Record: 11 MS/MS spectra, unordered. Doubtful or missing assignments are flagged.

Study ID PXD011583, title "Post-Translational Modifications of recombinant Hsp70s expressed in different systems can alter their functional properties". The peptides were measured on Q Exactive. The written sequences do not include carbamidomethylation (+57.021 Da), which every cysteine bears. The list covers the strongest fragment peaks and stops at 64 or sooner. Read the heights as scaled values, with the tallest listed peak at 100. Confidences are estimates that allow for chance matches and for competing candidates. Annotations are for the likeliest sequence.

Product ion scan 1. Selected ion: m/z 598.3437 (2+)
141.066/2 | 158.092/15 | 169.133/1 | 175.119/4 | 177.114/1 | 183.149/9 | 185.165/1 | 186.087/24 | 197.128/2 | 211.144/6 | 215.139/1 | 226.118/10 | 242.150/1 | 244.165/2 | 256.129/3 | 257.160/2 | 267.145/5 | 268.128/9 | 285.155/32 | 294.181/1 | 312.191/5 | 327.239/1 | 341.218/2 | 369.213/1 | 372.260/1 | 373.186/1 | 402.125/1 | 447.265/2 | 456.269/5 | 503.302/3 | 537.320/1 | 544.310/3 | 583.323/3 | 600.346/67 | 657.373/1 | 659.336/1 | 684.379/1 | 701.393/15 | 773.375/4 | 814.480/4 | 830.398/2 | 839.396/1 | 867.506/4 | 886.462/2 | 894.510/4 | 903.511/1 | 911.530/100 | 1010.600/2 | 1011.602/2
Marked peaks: none made
Call: none found
Precursor neutral mass: 1194.673 Da

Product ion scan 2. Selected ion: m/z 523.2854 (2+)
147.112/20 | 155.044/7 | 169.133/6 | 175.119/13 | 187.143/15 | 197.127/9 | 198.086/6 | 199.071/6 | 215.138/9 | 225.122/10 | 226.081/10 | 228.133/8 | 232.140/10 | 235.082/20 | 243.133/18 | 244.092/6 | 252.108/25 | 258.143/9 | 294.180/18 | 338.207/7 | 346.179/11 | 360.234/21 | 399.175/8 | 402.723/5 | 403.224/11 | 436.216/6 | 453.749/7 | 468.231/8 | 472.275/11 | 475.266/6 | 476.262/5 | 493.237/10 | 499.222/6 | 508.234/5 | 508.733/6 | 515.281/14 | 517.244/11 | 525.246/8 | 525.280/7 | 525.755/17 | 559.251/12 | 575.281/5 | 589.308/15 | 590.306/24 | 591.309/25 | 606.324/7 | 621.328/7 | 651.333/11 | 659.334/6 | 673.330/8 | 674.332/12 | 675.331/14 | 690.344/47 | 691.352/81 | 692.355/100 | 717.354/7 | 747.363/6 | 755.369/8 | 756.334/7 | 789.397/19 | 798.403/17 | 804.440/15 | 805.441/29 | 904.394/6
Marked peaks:
147.112  y1
436.216  y4
493.237  y5
621.328  y6
674.332  y7-H2O
675.331  y7-NH3
692.355  y7
789.397  y8
Call: QKPAKGSN[Deamidated]SK
ID confidence: 99%
Lower-ranked matches: n/a
Theoretical neutral mass: 1044.5564 Da | Precursor neutral mass: 1044.556 Da | Order not shown by the fragments: Q1-K2, S7-S9

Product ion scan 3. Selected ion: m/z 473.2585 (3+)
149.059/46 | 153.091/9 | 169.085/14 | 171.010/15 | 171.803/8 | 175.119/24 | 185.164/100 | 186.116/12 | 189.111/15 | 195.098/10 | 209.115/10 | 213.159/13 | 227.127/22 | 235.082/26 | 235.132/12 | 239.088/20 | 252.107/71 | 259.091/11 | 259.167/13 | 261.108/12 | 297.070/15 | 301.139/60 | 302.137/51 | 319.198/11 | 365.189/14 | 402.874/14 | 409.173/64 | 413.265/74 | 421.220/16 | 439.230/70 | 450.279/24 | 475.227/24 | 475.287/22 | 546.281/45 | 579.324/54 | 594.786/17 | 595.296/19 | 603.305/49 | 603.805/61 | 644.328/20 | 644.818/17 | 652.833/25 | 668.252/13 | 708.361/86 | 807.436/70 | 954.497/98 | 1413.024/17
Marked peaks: none made
Call: no peptide assigned
Precursor neutral mass: 1416.754 Da

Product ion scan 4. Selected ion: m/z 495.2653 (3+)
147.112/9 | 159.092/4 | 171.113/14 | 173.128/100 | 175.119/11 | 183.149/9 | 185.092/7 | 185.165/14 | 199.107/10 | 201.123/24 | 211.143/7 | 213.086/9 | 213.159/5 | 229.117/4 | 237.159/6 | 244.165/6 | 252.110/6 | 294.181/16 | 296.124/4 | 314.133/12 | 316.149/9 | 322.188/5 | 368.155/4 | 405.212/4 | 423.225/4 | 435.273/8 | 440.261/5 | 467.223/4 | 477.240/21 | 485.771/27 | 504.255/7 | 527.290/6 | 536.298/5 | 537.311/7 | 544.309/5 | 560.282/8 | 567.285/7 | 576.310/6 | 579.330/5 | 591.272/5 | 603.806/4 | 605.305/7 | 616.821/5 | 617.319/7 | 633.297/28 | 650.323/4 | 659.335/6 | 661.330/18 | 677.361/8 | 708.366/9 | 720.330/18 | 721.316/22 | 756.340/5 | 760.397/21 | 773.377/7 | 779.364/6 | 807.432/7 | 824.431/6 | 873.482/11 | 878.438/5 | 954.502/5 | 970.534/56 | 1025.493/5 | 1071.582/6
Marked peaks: none made
Call: unknown
Precursor neutral mass: 1482.774 Da

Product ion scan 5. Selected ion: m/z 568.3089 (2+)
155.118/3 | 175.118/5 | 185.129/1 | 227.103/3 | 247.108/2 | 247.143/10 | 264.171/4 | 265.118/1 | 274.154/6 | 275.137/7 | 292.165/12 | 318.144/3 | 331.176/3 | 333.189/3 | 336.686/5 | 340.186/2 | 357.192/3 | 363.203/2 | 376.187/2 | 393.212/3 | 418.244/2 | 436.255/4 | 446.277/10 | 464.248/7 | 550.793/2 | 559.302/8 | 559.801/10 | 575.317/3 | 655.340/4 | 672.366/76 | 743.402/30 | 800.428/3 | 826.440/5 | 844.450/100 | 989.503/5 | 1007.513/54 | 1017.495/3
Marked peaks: none made
Call: no reliable match
Precursor neutral mass: 1134.603 Da

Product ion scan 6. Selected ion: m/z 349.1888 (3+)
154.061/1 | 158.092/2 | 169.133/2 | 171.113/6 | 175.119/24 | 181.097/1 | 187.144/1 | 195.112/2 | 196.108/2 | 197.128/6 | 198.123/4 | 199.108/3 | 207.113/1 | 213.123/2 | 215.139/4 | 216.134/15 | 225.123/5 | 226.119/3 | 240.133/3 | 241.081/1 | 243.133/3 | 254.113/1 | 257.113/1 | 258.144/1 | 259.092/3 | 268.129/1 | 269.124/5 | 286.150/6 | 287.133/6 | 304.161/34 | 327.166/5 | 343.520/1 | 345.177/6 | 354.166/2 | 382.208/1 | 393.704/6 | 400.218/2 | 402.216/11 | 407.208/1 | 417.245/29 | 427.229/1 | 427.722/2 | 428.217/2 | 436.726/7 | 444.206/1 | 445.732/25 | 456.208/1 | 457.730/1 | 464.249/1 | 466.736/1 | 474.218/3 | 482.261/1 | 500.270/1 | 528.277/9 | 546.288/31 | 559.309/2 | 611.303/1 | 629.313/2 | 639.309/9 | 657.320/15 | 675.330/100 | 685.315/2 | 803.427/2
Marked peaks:
158.092  y1-NH3
175.119  y1
215.139  internal LQ[Deamidated]-CO
243.133  internal LQ[Deamidated]
259.092  internal Q[Deamidated]Q[Deamidated]
286.150  y2-H2O
287.133  y2-NH3
304.161  y2
400.218  y3-NH3
417.245  y3
482.261  b4-H2O
500.270  b4
528.277  y4-H2O
546.288  y4
611.303  b5-H2O
629.313  b5
657.320  y5-H2O
675.330  y5
Call: KLQ[Deamidated]Q[Deamidated]ELER
ID confidence: 98%
Lower-ranked matches: n/a
Theoretical neutral mass: 1044.5451 Da | Precursor neutral mass: 1044.545 Da | Order not shown by the fragments: K1-Q3

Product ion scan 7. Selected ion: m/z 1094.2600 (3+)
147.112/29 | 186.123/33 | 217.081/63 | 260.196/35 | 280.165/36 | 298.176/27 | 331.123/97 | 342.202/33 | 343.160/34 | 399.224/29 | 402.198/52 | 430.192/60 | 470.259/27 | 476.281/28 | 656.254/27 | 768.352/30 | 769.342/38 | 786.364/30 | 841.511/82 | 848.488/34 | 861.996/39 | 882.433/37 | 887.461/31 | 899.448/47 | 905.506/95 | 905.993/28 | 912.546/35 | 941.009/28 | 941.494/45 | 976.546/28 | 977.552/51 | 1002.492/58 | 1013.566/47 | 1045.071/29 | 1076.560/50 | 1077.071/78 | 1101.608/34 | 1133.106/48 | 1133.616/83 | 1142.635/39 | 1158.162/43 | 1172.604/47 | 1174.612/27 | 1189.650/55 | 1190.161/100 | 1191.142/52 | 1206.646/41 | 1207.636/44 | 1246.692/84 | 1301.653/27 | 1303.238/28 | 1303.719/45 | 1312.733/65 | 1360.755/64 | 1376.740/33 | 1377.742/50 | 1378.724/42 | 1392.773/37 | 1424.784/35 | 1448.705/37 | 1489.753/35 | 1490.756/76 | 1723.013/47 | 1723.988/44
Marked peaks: none made
Call: unidentified
Precursor neutral mass: 3279.758 Da

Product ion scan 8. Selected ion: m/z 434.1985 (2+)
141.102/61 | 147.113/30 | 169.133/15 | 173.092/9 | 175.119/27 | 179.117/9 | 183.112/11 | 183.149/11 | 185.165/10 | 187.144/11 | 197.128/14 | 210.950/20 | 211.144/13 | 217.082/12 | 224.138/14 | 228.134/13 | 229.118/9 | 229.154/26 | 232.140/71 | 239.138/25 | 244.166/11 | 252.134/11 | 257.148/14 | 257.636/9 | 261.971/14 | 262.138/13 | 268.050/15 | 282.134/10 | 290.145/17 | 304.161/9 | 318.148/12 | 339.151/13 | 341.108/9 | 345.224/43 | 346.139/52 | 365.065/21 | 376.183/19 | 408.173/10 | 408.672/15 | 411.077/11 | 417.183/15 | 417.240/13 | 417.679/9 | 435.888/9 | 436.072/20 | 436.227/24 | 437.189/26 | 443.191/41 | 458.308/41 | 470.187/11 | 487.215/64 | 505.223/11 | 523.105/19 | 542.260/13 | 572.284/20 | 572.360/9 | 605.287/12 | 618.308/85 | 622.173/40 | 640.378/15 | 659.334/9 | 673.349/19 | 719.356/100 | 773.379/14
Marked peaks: none made
Call: no peptide assigned
Precursor neutral mass: 866.382 Da

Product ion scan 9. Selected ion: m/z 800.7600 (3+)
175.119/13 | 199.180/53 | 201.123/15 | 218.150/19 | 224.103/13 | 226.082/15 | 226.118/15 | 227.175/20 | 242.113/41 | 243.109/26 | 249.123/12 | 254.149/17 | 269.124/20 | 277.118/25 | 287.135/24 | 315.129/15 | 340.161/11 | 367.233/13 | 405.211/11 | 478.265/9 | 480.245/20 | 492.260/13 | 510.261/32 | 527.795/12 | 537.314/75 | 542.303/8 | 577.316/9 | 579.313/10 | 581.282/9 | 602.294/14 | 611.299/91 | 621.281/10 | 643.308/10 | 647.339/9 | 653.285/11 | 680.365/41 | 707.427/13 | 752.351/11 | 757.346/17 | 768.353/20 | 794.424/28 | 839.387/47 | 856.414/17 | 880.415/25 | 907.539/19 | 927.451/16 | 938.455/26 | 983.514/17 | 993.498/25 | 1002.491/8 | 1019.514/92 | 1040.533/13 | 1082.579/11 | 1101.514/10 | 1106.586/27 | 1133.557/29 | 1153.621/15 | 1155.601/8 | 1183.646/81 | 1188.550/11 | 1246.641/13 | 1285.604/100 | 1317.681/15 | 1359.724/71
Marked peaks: none made
Call: not identified
Precursor neutral mass: 2399.258 Da

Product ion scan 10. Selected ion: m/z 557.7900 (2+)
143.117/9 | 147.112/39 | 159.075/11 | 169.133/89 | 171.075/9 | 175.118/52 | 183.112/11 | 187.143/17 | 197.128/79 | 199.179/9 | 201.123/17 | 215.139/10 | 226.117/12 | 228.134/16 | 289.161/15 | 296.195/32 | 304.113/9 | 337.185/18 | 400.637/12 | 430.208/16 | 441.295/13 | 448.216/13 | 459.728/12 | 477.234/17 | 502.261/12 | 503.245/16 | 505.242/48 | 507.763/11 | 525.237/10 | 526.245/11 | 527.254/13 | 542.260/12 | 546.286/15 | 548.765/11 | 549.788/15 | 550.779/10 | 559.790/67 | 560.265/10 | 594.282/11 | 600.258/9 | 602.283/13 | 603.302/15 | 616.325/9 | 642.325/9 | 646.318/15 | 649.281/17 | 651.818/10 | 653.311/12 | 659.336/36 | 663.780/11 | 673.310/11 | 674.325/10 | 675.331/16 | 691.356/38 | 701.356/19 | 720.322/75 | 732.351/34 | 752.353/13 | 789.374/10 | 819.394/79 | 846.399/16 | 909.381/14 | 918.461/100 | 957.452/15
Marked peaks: none made
Call: none found
Precursor neutral mass: 1113.565 Da

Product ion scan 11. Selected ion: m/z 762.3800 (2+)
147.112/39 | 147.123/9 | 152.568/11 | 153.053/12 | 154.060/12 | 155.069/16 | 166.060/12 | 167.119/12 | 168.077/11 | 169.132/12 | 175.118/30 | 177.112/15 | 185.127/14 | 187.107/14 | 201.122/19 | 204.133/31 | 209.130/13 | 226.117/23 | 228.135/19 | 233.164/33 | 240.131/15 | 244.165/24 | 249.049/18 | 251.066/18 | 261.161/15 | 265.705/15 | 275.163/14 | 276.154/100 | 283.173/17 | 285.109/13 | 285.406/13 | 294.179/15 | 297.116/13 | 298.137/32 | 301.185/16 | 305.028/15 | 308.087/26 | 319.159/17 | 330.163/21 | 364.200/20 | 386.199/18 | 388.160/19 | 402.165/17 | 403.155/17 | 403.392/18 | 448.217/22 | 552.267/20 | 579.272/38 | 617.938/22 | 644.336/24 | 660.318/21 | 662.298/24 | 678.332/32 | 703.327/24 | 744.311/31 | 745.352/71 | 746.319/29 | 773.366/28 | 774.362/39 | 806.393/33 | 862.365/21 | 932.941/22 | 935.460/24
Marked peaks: none made
Call: none found
Precursor neutral mass: 1522.745 Da